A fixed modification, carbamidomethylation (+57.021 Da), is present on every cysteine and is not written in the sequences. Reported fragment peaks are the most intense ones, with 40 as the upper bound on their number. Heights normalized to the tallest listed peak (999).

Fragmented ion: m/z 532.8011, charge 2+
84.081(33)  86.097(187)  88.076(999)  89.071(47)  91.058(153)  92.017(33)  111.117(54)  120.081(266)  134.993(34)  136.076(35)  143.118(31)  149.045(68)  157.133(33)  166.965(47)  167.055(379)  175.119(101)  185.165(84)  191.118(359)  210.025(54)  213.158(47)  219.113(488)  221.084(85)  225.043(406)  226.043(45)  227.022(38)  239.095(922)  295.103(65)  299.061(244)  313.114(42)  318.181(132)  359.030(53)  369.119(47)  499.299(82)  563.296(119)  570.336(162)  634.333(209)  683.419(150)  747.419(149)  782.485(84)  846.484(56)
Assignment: AFVLAGM(+15.99)LAR, near certain
Chemical formula: C48H81N13O12S; Monoisotopic mass: 1063.5848 Da; Explained intensity: 38%; Backbone bonds with an ion: 5 of 9; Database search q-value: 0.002; Neutral mass: 1063.588 Da
Identified fragments:
- imm L/I, 86.10
- imm F, 120.08
- y1, 175.12
- a2, 191.12
- b2, 219.11
- b3, 318.18
- y5-CH4SO, 499.30
- y5, 563.30
- y6-CH4SO, 570.34
- y6, 634.33
- y7-CH4SO, 683.42
- y7, 747.42
- y8-CH4SO, 782.49
- y8, 846.48

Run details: Proteins were proteolysed with trypsin. The peptide ions were fragmented by HCD; the mass spectrometer was LTQ Orbitrap Velos.